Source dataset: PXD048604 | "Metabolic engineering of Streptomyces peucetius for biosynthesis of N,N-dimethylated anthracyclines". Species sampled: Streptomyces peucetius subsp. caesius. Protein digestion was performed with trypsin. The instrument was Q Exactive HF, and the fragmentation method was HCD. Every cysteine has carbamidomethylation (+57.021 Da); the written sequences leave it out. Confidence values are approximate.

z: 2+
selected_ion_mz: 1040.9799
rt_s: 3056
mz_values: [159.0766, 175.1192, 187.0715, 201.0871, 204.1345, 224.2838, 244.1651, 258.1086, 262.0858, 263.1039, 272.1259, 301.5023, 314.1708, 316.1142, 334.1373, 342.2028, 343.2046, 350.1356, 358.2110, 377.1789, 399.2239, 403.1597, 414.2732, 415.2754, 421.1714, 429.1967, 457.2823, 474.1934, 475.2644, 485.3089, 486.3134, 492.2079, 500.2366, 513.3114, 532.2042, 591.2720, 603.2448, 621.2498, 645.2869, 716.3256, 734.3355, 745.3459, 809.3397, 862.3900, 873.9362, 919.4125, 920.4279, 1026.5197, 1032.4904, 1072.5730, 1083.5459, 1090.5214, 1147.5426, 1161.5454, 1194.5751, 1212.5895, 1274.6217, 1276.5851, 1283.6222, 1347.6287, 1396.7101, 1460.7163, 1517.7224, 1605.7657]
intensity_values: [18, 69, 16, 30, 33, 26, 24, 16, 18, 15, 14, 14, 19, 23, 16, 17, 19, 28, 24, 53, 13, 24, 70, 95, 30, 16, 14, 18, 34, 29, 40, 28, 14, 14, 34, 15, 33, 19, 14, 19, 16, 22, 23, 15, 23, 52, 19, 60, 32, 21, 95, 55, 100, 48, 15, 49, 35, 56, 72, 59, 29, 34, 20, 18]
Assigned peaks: b2 = 159.0766 | y1 = 175.1192 | internal AEG = 258.1086 | internal AEL = 314.1708 | internal DAE = 316.1142 | internal FDA = 334.1373 | internal SFD = 350.1356 | y3 = 377.1789 | b4-H2O = 403.1597 | b4 = 421.1714 | internal DAEL = 429.1967 | b5-H2O = 474.1934 | b5 = 492.2079 | y5 = 591.2720 | b6-H2O = 603.2448 | b6 = 621.2498 | b7-H2O = 716.3256 | b7 = 734.3355 | y7-CH4SO = 745.3459 | y7 = 809.3397 | y10-CH4SO = 1026.5197 | y11-CH4SO = 1083.5459 | y10 = 1090.5214 | y11 = 1147.5426 | y12-CH4SO = 1212.5895 | y12 = 1276.5851 | y13-CH4SO = 1283.6222 | y13 = 1347.6287 | y14-CH4SO = 1396.7101 | y14 = 1460.7163
Peptide candidates:
1. ASFDAELAEGPALAM(ox)VDSDR, confident, 99%
Modifications: oxidation on M15; Elemental formula: C87H137N23O34S; Mass error: +1.6 ppm